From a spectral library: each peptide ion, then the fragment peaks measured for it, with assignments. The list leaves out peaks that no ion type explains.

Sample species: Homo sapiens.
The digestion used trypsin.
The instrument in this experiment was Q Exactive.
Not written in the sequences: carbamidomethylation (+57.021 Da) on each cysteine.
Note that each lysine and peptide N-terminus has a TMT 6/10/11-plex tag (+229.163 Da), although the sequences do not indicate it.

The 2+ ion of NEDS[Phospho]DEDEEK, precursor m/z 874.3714
1274.48: 6 "b9-H3PO4"
1257.46: 3 "y8-H2O"
1177.51: 5 "y8-H3PO4"
1062.48: 8 "y7-H3PO4"
1016.40: 17 "b7-H3PO4"
993.45: 6 "y6"
901.37: 5 "b6-H3PO4"
878.43: 9 "y5"
825.38: 29 "precursor-H3PO4++"
772.33: 21 "b5-H3PO4"
749.39: 8 "y4"
657.30: 10 "b4-H3PO4"
634.36: 29 "y3"
616.35: 9 "y3-H2O"
588.28: 40 "b3"
505.32: 19 "y2"
473.26: 15 "b2"
445.26: 7 "a2"
376.27: 34 "y1"
344.21: 25 "b1"
316.22: 9 "a1"
230.17: 100 "whole tag"
Posterior probability: 0.99